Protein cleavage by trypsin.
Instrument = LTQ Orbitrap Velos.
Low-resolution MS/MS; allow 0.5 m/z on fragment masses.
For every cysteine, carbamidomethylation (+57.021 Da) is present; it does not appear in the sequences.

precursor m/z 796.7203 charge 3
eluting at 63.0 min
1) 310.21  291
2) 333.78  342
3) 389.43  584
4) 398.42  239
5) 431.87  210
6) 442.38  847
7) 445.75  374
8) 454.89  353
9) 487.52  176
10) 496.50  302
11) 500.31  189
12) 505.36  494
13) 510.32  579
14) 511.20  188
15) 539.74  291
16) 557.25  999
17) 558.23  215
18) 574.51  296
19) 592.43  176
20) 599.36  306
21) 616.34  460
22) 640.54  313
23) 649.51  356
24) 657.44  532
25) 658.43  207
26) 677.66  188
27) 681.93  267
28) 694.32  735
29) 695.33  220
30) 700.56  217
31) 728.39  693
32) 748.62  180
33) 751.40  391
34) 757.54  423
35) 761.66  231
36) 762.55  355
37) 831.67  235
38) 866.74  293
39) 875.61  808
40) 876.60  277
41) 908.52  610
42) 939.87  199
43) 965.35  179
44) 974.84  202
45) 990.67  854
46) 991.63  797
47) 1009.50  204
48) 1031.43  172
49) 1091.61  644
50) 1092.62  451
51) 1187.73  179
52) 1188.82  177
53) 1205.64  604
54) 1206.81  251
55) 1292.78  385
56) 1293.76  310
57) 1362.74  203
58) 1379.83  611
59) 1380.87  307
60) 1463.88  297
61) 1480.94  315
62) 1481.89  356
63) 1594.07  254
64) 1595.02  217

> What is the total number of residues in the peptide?
Length: 21 residues.

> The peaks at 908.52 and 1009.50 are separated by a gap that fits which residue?
Peak-to-peak difference 100.98; matches threonine (T), residue mass 101.05.

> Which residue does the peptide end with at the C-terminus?
Lysine, written K.

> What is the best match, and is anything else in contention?
ARVDDHTLTSSNTDFAFSLYK - 99%

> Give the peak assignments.
310.21 is y2+, 398.42 is b7++, 442.38 is b4+, 454.89 is b8++, 505.36 is b9++ or b14+++, 510.32 is y4+, 511.20 is y4+ isotope, 539.74 is b10-H2O++, 557.25 is b5+, 558.23 is b5+ isotope, 592.43 is b11++, 649.51 is b12++, 657.44 is y5+, 658.43 is y5+ isotope, 694.32 is b6+, 695.33 is b6+ isotope, 728.39 is y6+, 757.54 is b14++, 866.74 is b16++, 875.61 is y7+, 876.60 is y7+ isotope, 908.52 is b8+, 939.87 is b17++, 990.67 is y8+, 1009.50 is b9+, 1091.61 is y9+, 1092.62 is y9+ isotope, 1205.64 is y10+, 1206.81 is y10+ isotope, 1292.78 is y11+, 1293.76 is y11+ isotope, 1362.74 is y12-NH3+, 1379.83 is y12+, 1380.87 is y12+ isotope, 1480.94 is y13+, 1481.89 is y13+ isotope, 1594.07 is y14+, 1595.02 is y14+ isotope

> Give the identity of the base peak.
m/z 557.25 corresponds to b5+, i.e. the first 5 residues (ARVDD), charge 1+.

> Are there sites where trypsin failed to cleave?
Total missed: 1 (after R2).